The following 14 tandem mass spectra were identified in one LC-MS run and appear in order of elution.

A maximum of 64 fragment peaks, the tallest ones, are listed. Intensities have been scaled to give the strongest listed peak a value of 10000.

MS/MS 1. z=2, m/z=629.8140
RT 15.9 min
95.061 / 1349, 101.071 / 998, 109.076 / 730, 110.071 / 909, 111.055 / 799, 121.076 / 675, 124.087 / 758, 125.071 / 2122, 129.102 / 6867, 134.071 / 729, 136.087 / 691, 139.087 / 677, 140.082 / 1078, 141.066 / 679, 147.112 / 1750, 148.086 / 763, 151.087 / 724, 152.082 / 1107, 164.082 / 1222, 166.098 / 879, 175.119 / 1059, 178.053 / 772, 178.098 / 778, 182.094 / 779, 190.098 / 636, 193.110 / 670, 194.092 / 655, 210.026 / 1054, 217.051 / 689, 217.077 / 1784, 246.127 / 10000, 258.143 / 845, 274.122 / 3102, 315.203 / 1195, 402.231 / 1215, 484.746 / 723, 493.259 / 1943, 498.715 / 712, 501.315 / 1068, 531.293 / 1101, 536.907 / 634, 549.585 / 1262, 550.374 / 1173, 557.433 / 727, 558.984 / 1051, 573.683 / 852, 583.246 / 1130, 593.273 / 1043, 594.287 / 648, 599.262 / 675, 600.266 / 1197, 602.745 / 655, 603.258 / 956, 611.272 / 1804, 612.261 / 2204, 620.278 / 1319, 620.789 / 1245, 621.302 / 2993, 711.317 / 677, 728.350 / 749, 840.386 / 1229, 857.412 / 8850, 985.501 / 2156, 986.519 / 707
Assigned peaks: 147.112 y1, 531.293 y4, 857.412 y7, 985.501 y8, 493.259 y8^2, 274.122 b2, 728.350 b6, 129.102 y1-H2O, 258.143 y2-NH3, 840.386 y7-NH3, 484.746 y8-NH3^2, 711.317 b6-NH3, 246.127 a2, 621.302 prec-NH3^2, 583.246 internal-PNDQQ, 101.071 immonium Q
Possible identities:
* C[+57.0215]IKPNDQQQK	90%
Error: -0.1 ppm | Bonds covered: 4 of 9 | Source protein: Unconventional myosin-Ia (Myo1a, O88329) | Organism: Mus musculus

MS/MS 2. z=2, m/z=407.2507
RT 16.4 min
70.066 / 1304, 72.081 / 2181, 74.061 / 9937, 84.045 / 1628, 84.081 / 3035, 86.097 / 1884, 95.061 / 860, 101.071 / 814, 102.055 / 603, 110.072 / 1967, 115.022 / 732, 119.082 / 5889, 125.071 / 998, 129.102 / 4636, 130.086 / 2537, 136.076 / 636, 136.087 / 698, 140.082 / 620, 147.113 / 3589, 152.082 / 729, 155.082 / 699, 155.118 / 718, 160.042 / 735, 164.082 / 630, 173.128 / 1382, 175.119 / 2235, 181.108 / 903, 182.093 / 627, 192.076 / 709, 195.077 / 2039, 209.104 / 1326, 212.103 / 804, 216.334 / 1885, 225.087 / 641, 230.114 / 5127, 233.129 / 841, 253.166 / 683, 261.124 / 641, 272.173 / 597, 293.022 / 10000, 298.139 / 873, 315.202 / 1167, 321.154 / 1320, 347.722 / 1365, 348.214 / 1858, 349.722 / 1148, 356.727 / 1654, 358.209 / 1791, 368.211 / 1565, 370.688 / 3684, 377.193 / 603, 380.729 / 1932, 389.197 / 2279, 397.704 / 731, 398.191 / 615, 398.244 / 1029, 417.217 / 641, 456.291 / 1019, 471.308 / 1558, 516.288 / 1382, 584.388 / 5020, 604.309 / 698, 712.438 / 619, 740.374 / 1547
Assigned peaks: 147.113 y1, 315.202 y3, 471.308 y4, 584.388 y5, 356.727 y6^2, 230.114 b2, 129.102 y1-H2O, 130.086 y1-NH3, 348.214 y6-NH3^2, 212.103 b2-H2O, 74.061 a1, 398.244 prec-H2O^2, 70.066 immonium P, 84.045 immonium Q-NH3, 84.081 immonium K-NH3, 86.097 immonium L/I, 101.071 immonium Q
Possible identities:
* TQIRPAK	99%
Error: +0.0 ppm | Bonds covered: 5 of 6 | Source protein: Glutaryl-CoA dehydrogenase, mitochondrial (Gcdh, Q60759) | Organism: Mus musculus

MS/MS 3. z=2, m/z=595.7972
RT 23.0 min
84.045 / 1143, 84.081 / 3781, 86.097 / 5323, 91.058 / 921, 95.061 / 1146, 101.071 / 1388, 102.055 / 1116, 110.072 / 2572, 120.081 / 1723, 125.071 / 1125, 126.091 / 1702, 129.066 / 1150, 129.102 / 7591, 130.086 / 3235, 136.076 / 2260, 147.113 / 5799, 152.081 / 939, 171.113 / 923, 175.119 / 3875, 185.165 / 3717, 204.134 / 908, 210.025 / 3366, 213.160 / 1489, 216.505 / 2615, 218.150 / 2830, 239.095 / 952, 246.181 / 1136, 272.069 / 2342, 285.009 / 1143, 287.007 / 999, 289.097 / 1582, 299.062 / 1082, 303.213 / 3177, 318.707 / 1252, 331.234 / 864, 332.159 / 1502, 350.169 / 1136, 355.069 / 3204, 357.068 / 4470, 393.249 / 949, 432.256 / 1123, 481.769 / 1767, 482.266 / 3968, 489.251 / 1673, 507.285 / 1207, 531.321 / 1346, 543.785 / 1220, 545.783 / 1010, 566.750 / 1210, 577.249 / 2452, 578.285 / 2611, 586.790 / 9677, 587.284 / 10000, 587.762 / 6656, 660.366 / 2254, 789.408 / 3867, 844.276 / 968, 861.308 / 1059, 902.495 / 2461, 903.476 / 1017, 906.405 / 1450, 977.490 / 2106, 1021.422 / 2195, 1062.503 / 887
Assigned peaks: 175.119 y1, 303.213 y2, 432.256 y3, 531.321 y4, 660.366 y5, 789.408 y6, 902.495 y7, 289.097 b2, 272.069 b2-NH3, 101.071 a1, 586.790 prec-H2O^2, 587.284 prec-NH3^2, 84.045 immonium E-H2O, 84.081 immonium K-NH3, 86.097 immonium L/I, 102.055 immonium E
Possible identities:
* QC[+57.0215]IEEVEKR	99%
Error: +3.1 ppm | Bonds covered: 7 of 8 | Source protein: Active breakpoint cluster region-related protein (Abr, Q5SSL4) | Organism: Mus musculus

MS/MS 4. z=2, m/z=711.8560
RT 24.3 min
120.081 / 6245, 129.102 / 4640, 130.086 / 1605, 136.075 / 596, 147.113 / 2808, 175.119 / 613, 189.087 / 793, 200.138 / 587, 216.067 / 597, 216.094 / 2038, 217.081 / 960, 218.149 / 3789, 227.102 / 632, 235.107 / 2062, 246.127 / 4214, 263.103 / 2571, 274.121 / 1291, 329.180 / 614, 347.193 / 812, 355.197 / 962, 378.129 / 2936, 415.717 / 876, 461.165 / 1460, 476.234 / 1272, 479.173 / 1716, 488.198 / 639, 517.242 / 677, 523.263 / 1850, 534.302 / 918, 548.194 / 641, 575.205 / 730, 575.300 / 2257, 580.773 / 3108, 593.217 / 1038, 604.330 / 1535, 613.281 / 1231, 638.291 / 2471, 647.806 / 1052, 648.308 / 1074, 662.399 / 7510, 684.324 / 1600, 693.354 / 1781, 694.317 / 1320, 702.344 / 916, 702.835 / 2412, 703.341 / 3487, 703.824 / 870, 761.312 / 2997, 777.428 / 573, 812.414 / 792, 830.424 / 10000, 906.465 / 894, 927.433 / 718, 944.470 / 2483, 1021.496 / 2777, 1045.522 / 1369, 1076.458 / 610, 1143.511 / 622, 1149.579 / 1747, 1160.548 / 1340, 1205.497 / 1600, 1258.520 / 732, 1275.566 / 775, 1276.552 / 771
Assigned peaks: 147.113 y1, 662.399 y5, 777.428 y6, 906.465 y7, 1021.496 y8, 1149.579 y9, 575.300 y9^2, 274.121 b2, 517.242 b4, 761.312 b6, 129.102 y1-H2O, 130.086 y1-NH3, 246.127 a2, 703.341 prec-NH3^2, 488.198 internal-KDED, 136.075 immonium Y
Possible identities:
* C[+57.0215]LKDEDPYVRK	99%
Error: +0.1 ppm | Bonds covered: 6 of 10
Another precursor seems to contribute: FDDTNPEKEEAK (2+, m/z 711.82): 218.149 y2, 263.103 b2, 347.193 y3, 378.129 b3, 476.234 y4, 479.173 b4, 593.217 b5, 604.330 y5, 830.424 y7, 944.470 y8, 1045.522 y9, 1076.458 b9, 1160.548 y10, 1205.497 b10, 1275.566 y11

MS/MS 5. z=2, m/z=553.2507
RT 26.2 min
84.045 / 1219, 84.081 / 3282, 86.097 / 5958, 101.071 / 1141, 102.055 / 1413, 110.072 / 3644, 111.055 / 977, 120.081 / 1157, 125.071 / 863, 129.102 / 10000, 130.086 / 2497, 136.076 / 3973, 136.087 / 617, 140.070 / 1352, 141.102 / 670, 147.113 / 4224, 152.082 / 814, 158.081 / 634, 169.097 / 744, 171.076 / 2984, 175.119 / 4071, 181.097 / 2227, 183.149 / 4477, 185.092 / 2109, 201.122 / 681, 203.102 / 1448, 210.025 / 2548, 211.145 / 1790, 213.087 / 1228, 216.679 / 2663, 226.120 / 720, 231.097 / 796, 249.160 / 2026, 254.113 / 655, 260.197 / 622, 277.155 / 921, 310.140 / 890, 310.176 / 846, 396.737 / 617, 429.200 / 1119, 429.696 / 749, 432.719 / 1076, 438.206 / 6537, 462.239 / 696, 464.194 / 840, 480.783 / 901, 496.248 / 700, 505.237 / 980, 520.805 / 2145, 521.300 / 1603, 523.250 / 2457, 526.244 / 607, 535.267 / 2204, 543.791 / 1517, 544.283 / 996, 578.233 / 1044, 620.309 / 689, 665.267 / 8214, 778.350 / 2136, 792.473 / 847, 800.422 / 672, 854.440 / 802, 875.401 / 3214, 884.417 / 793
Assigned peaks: 175.119 y1, 464.194 y3, 578.233 y4, 665.267 y5, 778.350 y6, 875.401 y7, 438.206 y7^2, 231.097 b2, 429.200 y7-H2O^2, 429.696 y7-NH3^2, 213.087 b2-H2O, 310.140 b3-H2O, 102.055 a1, 203.102 a2, 84.045 immonium E-H2O, 86.097 immonium L/I
Possible identities:
* ETPLSNC[+57.0215]ER	99%
Error: -0.1 ppm | Bonds covered: 6 of 8 | Source protein: Exosome complex component RRP45 (Exosc9, Q9JHI7) | Organism: Mus musculus

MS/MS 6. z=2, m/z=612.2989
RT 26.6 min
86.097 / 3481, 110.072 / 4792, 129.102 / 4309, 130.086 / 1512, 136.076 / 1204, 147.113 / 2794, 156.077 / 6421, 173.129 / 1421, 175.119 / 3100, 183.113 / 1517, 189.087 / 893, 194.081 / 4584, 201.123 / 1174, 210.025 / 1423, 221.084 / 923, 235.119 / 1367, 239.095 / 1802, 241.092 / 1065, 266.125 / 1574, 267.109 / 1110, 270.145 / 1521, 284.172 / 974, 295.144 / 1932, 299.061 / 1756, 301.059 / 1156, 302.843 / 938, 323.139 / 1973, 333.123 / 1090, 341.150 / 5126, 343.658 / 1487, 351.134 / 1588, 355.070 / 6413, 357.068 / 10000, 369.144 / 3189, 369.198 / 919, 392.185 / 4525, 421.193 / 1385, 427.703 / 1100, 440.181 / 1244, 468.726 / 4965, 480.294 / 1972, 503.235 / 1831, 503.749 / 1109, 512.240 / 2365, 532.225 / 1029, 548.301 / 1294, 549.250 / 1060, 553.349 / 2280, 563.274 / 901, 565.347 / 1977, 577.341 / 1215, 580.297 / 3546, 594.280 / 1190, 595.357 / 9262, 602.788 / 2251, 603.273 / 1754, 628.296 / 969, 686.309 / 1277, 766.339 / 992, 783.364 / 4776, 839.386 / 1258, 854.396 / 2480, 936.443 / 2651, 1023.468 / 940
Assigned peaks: 147.113 y1, 284.172 y2, 480.294 y4, 839.386 y7, 936.443 y8, 468.726 y8^2, 1023.468 y9, 512.240 y9^2, 201.123 b2, 129.102 y1-H2O, 130.086 y1-NH3, 503.235 y9-H2O^2, 183.113 b2-H2O, 270.145 b3-H2O, 173.129 a2, 86.097 immonium L/I, 110.072 immonium H
Possible identities:
* LSSPEDDPVHK	99%
Error: +0.2 ppm | Bonds covered: 6 of 10 | Source protein: Dipeptidyl peptidase 8 (Dpp8, Q80YA7) | Organism: Mus musculus

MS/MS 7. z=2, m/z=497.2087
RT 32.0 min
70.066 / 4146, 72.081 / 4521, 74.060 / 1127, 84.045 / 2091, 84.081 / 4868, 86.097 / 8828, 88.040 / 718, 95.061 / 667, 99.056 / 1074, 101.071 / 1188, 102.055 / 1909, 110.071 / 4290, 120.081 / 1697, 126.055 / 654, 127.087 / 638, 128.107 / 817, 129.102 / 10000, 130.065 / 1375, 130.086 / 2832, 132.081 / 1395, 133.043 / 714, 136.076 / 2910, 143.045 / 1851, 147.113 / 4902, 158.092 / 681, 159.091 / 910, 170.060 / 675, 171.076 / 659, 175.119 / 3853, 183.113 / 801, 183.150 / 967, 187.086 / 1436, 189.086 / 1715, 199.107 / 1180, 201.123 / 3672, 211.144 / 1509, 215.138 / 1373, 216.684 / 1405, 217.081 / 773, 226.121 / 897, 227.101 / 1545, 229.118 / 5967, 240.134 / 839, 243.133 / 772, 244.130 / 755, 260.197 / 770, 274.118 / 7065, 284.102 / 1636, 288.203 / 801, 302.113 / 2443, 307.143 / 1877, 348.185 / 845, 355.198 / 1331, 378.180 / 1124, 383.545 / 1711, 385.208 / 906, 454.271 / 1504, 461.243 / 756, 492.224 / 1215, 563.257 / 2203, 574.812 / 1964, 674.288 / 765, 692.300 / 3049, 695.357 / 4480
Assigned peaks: 147.113 y1, 307.143 y2, 378.180 y3, 492.224 y4, 563.257 y5, 692.300 y6, 302.113 b2, 129.102 y1-H2O, 130.086 y1-NH3, 674.288 y6-H2O, 284.102 b2-H2O, 88.040 a1, 274.118 a2, 84.045 immonium E-H2O, 84.081 immonium K-NH3, 102.055 immonium E, 133.043 immonium C(cam), 159.091 immonium W
Possible identities:
* DWEANAC[+57.0215]K	99%
Error: +0.7 ppm | Bonds covered: 6 of 7 | Source protein: Glutamine--fructose-6-phosphate aminotransferase [isomerizing] 1 (Gfpt1, P47856) | Organism: Mus musculus

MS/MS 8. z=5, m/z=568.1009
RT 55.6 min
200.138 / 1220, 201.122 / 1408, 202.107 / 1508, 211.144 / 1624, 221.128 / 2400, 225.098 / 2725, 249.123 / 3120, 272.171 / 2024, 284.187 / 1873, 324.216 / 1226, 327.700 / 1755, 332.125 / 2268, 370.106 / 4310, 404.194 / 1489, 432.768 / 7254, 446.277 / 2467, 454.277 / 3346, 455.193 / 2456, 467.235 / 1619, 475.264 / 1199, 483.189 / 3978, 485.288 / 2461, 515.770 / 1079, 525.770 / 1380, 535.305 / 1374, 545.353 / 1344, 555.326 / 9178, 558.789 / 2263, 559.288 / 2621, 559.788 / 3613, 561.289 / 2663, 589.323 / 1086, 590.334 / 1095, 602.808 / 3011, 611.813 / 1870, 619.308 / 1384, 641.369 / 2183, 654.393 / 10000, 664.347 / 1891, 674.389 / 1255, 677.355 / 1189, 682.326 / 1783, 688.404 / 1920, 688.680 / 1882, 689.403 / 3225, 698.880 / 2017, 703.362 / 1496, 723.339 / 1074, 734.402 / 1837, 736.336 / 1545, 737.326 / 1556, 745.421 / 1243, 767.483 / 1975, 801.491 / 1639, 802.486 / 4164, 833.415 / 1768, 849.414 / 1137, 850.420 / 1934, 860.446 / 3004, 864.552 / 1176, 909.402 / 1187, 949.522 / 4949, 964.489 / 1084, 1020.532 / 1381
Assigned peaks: 446.277 y4, 674.389 y6, 641.369 y12^2, 698.880 y13^2, 734.402 y14^2, 225.098 b2, 525.770 b9^2, 561.289 b10^2, 611.813 b11^2, 688.680 b19^3, 555.326 y10-H2O^2, 602.808 b11-H2O^2, 454.277 internal-RPTV
Possible identities:
* SHIEIIHGYATFADGPRPTVEVNGKK	90%
Error: +0.5 ppm | Bonds covered: 10 of 25 | Source protein: Glutathione reductase, mitochondrial (Gsr, P47791) | Organism: Mus musculus

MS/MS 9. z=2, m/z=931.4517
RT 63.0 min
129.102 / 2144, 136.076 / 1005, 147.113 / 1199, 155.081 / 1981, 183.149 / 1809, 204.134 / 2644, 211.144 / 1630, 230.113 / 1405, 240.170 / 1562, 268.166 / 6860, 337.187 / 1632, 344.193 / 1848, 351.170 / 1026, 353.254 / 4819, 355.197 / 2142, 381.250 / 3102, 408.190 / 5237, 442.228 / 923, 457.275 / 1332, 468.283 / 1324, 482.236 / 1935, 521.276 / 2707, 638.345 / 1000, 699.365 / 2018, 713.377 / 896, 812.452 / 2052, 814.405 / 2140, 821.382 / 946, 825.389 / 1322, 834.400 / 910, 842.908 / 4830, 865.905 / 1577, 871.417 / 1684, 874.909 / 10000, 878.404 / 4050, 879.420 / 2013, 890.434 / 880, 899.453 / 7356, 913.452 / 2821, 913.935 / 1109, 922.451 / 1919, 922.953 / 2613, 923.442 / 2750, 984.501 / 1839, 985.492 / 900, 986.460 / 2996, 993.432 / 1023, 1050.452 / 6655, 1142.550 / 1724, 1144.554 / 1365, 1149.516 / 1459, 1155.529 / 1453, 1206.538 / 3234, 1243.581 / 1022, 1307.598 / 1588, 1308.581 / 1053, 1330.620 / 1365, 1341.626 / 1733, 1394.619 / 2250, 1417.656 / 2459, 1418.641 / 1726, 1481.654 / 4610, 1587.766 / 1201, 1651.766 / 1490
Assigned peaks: 147.113 y1, 204.134 y2, 351.170 y3, 408.190 y4, 521.276 y5, 821.382 y8, 878.404 y9, 993.432 y10, 1050.452 y11, 1149.516 y12, 1206.538 y13, 1307.598 y14, 1394.619 y15, 1481.654 y16, 1651.766 y18, 874.909 y19^2, 211.144 b2, 268.166 b3, 381.250 b4, 468.283 b5, 713.377 b8, 812.452 b9, 984.501 b11, 1341.626 b15, 129.102 y1-H2O, 344.193 y4-CH4SO, 457.275 y5-CH4SO, 814.405 y9-CH4SO, 986.460 y11-CH4SO, 1142.550 y13-CH4SO, 1330.620 y15-CH4SO, 1417.656 y16-CH4SO, 1587.766 y18-CH4SO, 842.908 y19-CH4SO^2, 865.905 y19-H2O^2, 638.345 b7-H2O, 183.149 a2, 240.170 a3, 353.254 a4, 899.453 prec-CH4SO^2, 922.451 prec-H2O^2, 155.081 internal-PG, 355.197 internal-PGIS, 442.228 internal-PGISS, 922.953 prec-H2O^2 iso1
Possible identities:
* IPGISSTGVGDGGNELGM[+15.9949]GK	99%
Error: +0.1 ppm | Bonds covered: 17 of 19 | Source protein: D-glutamate cyclase, mitochondrial (Dglucy, Q8BH86) | Organism: Mus musculus

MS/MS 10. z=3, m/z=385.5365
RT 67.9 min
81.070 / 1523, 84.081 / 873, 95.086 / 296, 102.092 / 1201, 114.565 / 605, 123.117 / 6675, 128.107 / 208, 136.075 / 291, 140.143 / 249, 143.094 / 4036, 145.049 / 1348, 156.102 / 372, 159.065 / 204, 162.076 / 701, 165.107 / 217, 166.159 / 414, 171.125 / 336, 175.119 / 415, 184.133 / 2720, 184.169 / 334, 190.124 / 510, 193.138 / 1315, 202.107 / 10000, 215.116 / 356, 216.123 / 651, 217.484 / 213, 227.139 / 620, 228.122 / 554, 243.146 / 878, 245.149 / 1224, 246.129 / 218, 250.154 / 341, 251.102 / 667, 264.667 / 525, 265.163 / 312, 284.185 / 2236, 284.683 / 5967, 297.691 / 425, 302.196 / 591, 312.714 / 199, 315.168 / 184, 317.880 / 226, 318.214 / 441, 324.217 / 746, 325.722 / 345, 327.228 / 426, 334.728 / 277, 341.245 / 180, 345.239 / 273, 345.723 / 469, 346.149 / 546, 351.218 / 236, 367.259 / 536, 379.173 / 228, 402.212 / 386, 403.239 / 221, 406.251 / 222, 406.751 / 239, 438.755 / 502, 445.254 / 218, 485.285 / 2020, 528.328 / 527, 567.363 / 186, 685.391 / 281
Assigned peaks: 175.119 y1, 345.723 y5^2, 403.239 y6^2, 438.755 y7^2, 251.102 a2, 136.075 immonium Y
Possible identities:
* DYADVLFRR	90%
Error: -0.3 ppm | Bonds covered: 4 of 8 | Source protein: Lactase/phlorizin hydrolase (Lct, F8VPT3) | Organism: Mus musculus

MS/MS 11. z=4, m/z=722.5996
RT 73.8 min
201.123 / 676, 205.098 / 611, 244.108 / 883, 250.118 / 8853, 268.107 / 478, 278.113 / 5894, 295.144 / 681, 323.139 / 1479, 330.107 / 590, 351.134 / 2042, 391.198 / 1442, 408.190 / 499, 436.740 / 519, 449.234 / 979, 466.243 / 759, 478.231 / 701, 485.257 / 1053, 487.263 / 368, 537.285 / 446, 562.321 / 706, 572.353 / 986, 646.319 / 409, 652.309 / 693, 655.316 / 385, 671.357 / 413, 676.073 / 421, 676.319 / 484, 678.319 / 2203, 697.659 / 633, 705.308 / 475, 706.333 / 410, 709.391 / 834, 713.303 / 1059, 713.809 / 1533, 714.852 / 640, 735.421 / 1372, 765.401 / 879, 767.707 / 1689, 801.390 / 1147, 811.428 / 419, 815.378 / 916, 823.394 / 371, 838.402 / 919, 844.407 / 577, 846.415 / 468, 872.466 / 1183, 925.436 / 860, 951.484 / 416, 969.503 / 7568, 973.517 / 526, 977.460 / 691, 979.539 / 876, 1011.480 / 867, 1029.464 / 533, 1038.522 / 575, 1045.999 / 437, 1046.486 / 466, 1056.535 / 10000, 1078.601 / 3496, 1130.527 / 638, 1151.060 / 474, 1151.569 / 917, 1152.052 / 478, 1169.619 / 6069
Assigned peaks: 572.353 y5, 735.421 y6, 872.466 y7, 436.740 y7^2, 973.517 y8, 487.263 y8^2, 846.415 y14^2, 977.460 y16^2, 1045.999 y17^2, 697.659 y17^3, 1151.060 y19^2, 767.707 y19^3, 801.390 y20^3, 844.407 y21^3, 925.436 y23^3, 1151.569 y19^2 iso1
Possible identities:
* LGWETPLHFDHSTYTETHYGQVLR	90%
Error: -1.1 ppm | Bonds covered: 11 of 23 | Source protein: Myosin XVB (Myo15b, I7HPW8) | Organism: Mus musculus

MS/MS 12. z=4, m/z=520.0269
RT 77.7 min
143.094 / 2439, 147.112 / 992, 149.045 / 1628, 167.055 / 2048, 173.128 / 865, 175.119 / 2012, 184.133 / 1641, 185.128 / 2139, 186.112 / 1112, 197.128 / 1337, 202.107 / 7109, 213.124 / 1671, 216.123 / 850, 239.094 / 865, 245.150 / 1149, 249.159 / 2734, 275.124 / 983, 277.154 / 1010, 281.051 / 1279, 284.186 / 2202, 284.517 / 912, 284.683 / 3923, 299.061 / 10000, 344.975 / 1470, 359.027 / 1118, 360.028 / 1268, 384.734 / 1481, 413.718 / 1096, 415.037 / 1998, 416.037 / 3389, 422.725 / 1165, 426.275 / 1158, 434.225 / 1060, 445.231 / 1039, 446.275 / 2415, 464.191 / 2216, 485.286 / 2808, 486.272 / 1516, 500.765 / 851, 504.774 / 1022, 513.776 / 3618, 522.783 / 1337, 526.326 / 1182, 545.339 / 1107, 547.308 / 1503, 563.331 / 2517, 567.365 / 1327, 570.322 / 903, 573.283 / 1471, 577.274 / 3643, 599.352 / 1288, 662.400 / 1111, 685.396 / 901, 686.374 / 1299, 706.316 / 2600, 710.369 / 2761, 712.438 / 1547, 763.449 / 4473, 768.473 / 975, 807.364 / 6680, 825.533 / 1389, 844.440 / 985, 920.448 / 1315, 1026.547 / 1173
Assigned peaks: 175.119 y1, 464.191 y3, 577.274 y4, 706.316 y5, 807.364 y6, 920.448 y7, 275.124 b2, 445.231 b4, 573.283 b5, 686.374 b6, 844.440 b8, 422.725 b8^2, 522.783 b10^2, 413.718 b8-H2O^2, 1026.547 b10-H2O, 513.776 b10-H2O^2, 570.322 b11-H2O^2
Possible identities:
* HHGIQLGTVTLITELC[+57.0215]ER	99%
Error: -0.1 ppm | Bonds covered: 12 of 17 | Source protein: AP-1 complex subunit gamma-like 2 (Ap1g2, O88512) | Organism: Mus musculus

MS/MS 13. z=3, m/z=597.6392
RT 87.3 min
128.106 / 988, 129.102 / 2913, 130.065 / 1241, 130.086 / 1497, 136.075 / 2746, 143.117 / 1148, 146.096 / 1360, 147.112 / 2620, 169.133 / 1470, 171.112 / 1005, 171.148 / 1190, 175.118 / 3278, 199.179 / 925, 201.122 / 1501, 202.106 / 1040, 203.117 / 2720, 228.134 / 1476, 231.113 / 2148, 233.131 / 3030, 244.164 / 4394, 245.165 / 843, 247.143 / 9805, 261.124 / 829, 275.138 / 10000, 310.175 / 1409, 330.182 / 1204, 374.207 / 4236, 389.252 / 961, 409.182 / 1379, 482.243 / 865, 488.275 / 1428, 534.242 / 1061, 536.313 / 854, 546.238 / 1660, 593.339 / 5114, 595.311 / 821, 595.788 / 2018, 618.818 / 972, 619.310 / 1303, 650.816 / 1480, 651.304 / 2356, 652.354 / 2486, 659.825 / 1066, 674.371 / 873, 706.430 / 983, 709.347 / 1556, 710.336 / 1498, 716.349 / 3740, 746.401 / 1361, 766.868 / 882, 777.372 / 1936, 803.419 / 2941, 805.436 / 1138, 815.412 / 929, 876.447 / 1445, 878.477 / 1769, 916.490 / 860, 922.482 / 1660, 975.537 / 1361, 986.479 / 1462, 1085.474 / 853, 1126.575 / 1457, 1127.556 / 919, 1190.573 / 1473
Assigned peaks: 175.118 y1, 389.252 y3, 536.313 y4, 593.339 y5, 706.430 y6, 878.477 y8, 171.112 b2, 1085.474 b10, 659.825 y12-H2O^2, 534.242 b10-H2O^2, 143.117 a2
Possible identities:
* GIHFTVEEGDLGFTLR	90%
Error: -2.3 ppm | Bonds covered: 7 of 15 | Source protein: Rhophilin-2 (Rhpn2, Q8BWR8) | Organism: Mus musculus

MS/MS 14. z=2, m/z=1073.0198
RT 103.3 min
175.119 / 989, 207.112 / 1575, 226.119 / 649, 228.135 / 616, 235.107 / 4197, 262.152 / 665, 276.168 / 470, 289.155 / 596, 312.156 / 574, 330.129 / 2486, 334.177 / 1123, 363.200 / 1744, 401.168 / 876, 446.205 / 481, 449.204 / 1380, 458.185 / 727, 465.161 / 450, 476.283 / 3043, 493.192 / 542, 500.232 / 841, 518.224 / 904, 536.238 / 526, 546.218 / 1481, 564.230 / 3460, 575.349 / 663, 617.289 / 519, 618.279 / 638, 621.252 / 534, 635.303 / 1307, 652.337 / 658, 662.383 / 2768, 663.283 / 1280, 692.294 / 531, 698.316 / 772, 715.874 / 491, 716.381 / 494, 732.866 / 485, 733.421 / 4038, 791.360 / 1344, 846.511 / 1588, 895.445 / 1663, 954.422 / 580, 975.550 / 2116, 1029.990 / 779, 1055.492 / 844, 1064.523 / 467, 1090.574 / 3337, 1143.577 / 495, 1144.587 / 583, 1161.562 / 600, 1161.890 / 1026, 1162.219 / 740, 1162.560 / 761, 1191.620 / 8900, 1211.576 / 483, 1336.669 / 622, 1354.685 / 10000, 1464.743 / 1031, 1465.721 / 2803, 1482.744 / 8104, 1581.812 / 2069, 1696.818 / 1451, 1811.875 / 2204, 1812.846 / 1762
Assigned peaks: 175.119 y1, 262.152 y2, 363.200 y3, 476.283 y4, 575.349 y5, 662.383 y6, 733.421 y7, 846.511 y8, 975.550 y9, 1090.574 y10, 1191.620 y11, 1354.685 y12, 1482.744 y13, 1581.812 y14, 1811.875 y16, 235.107 b2, 334.177 b3, 449.204 b4, 564.230 b5, 791.360 b7, 954.422 b8, 1336.669 y12-H2O, 1464.743 y13-H2O, 1465.721 y13-NH3, 732.866 y13-H2O^2, 546.218 b5-H2O, 207.112 a2, 536.238 a5, 228.135 internal-VQ, 330.129 internal-VDD, 401.168 internal-AVDD, 458.185 internal-DDVQ
Possible identities:
* YAVDDVQYTDEIASVLTSR	99%
Error: -1.1 ppm | Bonds covered: 17 of 18 | Source protein: Xaa-Pro dipeptidase (Pepd, Q11136) | Organism: Mus musculus

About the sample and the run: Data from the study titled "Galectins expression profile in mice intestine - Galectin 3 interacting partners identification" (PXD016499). organism=Mus musculus. Experimental condition: strain: C57BL/6; material: jejunum enterocytes. The sample was digested using trypsin. Method used for fragmentation: HCD.